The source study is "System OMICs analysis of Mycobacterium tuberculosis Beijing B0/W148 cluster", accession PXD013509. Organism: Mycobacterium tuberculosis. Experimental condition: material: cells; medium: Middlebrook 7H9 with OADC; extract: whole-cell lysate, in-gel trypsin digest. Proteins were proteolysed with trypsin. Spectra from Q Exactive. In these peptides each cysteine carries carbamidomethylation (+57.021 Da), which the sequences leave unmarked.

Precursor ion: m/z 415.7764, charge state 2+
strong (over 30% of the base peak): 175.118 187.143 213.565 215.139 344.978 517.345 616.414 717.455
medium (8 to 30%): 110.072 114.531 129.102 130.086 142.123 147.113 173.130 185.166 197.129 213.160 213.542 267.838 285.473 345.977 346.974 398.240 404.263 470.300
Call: ITVITRK (99%)
PTMs: none
Elemental formula: C37H71N11O10
Calculated monoisotopic mass: 829.5385 Da
Mass error: -0.3 ppm
Protein match: Biotin-dependent acetyl-/propionyl-coenzyme A carboxylase beta5 subunit (accD5, P9WQH7)
Residues: 424-430
Organism: Mycobacterium tuberculosis
Order not fixed by the main ion series: T5-R6
Assigned peaks: y_1-H2O = 129.102; y_1-NH3 = 130.086; y_1 = 147.113; int(VI-CO) = 185.166; a_2 = 187.143; b_2-H2O = 197.129; int(VI) = 213.160; b_2 = 215.139; y_3 = 404.263; y_4 = 517.345; y_5 = 616.414; y_6 = 717.455